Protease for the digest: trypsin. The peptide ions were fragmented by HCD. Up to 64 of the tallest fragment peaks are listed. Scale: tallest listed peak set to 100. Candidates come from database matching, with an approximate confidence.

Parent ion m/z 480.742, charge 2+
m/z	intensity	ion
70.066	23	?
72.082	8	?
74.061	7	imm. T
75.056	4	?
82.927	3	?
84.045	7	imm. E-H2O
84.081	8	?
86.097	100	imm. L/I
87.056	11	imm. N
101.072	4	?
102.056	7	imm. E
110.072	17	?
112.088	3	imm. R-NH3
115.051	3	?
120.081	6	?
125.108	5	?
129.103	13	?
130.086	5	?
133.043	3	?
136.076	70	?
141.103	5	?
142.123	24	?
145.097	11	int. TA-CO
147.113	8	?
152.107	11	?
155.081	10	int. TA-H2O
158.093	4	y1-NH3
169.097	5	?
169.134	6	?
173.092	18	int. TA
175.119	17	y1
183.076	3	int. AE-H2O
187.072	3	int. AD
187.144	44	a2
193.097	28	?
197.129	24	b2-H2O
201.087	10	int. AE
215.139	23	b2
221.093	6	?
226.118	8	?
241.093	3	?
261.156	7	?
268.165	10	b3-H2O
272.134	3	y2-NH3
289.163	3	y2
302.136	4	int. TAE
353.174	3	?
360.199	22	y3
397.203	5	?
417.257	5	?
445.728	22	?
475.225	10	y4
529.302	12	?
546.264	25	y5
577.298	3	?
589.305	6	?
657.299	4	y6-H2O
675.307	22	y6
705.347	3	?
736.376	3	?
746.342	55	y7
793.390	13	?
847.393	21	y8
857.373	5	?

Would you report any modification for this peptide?
No, there is none to report.

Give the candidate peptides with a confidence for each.
LTAEADANR [0.99]

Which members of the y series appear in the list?
y1, y2, y3, y4, y5, y6, y7 and y8.